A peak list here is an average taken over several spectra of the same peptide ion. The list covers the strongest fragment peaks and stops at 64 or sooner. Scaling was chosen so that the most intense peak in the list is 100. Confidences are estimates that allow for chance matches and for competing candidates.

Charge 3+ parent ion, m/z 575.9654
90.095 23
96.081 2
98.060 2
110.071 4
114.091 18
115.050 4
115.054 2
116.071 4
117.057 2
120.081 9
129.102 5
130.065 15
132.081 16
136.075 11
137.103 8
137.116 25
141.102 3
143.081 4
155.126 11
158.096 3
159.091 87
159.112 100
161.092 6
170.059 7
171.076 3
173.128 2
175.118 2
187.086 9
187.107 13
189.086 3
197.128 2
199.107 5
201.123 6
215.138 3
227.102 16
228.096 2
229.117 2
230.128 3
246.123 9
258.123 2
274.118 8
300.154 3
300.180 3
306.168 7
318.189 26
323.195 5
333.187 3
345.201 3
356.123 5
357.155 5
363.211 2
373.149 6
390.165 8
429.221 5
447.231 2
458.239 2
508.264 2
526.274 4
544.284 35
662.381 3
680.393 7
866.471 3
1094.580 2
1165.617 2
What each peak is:
imm(Y) 136.075
y1-H2O 137.116
y1 155.126
imm(W) 159.091
a2 159.112
internal-TS-CO 161.092
internal-TS-H2O 171.076
internal-VT-CO 173.128
b2 187.107
internal-TS 189.086
internal-PE-CO 199.107
internal-VT 201.123
internal-PE 227.102
internal-DL 229.117
internal-WA-CO 230.128
internal-SW-CO 246.123
internal-WA 258.123
internal-SW 274.118
internal-ADL 300.154
y2-H2O 300.180
y2 318.189
internal-WK[Label:13C(6)15N(2)] 323.195
internal-K[Label:13C(6)15N(2)]PE-H2O 345.201
internal-K[Label:13C(6)15N(2)]PE 363.211
internal-WAD 373.149
internal-PEY 390.165
y3-H2O 429.221
y3 447.231
y4-H2O 526.274
y4 544.284
y5-H2O 662.381
y5 680.393
y6 866.471
y8 1094.580
y9 1165.617
Interpretation: SVTSWADLWK[Label:13C(6)15N(2)]PEYK[Label:13C(6)15N(2)]
Conf.: confident
Mods: a heavy SILAC label on K10 and a heavy SILAC label on K14 | Chemical formula: C69[13C]12H116N14[15N]4O23 | Matched intensity: 71% | Order taken from the database: S1-V2, T3-W5, D7-L8

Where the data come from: The specimen is from Escherichia coli. MS2 fragmentation method: HCD.